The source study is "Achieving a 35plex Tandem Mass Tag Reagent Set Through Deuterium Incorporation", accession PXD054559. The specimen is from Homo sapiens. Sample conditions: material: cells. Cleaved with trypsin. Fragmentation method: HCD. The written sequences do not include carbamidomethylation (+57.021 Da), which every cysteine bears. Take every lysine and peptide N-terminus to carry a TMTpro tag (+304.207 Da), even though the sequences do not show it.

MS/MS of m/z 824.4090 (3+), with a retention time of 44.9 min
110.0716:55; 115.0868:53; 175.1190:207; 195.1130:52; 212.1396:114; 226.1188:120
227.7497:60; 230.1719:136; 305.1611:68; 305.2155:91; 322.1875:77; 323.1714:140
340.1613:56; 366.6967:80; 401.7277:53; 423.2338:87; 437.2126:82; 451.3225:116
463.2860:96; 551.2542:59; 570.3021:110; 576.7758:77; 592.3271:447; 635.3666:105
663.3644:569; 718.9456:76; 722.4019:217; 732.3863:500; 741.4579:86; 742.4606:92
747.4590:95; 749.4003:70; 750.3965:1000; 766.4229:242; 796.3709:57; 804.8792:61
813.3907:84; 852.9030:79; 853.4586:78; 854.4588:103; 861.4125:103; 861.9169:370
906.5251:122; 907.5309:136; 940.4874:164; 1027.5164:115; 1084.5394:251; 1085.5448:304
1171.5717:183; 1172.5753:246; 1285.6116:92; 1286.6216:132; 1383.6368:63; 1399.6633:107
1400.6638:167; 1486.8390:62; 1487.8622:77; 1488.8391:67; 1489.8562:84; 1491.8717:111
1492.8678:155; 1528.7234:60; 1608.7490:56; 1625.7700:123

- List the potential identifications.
  GTEASPPQNNSGSSSPVFTFR
Match confidence: secure

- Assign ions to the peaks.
  * 175.1190 = y1
* 195.1130 = internal PP
* 226.1188 = internal PQ
* 305.1611 = y2-17
* 305.2155 = whole tag
* 322.1875 = y2
* 323.1714 = internal PPQ
* 340.1613 = internal PQN
* 423.2338 = y3
* 437.2126 = internal PPQN
* 463.2860 = b2
* 551.2542 = internal PPQNN
* 570.3021 = y4
* 592.3271 = b3
* 635.3666 = a4
* 663.3644 = b4
* 722.4019 = a5
* 732.3863 = b5-18
* 749.4003 = y6-17
* 750.3965 = b5
* 766.4229 = y6
* 852.9030 = y16-17^2
* 853.4586 = y7
* 861.4125 = y16^2
* 940.4874 = y8
* 1027.5164 = y9
* 1084.5394 = y10
* 1085.5448 = y10 M+1
* 1171.5717 = y11
* 1172.5753 = y11 M+1
* 1285.6116 = y12
* 1286.6216 = y12 M+1
* 1399.6633 = y13
* 1400.6638 = y13 M+1

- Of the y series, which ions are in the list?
  y1, y2, y3, y4, y6, y7, y8, y9, y10, y11, y12, y13 and y16.

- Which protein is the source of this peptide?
  Calmodulin-regulated spectrin-associated protein 3 (CAMSAP3, Q9P1Y5), residues 337 to 357.

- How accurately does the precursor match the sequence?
  A theoretical m/z of 824.4089 puts the error at +0.1 ppm.

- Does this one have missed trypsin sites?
  The peptide contains none.